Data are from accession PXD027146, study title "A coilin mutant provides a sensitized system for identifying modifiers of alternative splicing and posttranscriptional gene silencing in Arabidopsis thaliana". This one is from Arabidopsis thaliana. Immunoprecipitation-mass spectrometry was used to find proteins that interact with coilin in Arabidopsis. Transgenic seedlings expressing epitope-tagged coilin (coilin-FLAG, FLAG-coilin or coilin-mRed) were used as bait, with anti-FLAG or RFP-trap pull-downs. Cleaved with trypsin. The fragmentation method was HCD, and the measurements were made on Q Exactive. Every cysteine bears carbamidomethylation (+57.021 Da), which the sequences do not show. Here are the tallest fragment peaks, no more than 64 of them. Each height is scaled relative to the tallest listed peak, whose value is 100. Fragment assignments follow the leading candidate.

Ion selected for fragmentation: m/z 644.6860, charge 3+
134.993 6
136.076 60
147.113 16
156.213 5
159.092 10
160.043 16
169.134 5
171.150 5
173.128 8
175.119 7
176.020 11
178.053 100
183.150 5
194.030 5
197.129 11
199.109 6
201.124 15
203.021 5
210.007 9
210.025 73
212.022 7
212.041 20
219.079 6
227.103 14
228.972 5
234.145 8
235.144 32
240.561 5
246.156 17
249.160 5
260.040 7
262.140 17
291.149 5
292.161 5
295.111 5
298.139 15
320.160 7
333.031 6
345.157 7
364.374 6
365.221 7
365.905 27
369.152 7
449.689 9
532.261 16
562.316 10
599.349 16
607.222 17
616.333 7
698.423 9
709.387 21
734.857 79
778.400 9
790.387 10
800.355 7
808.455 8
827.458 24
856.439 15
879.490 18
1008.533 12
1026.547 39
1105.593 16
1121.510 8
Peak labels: y_1 (147.113), y_2 (234.145), y_5 (562.316), y_6 (709.387), y_7 (808.455), y_8 (879.490), y_9 (1008.533), y_10 (1105.593), b_2 (201.124), b_6 (599.349), b_7 (698.423), b_8 (827.458), a_2 (173.128)
Candidate: VTVKGNVEPEAVFQTVSK
Posterior probability: 0.99
Runners-up: nothing close
Modified residues: none
Chemical formula: C86H142N22O28
Mass error: -0.1 ppm
Intensity explained: 19%
Backbone bonds with an ion: 11 of 17
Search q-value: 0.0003
Order not shown by the fragments: V1-T2, V3-N6, Q14-V16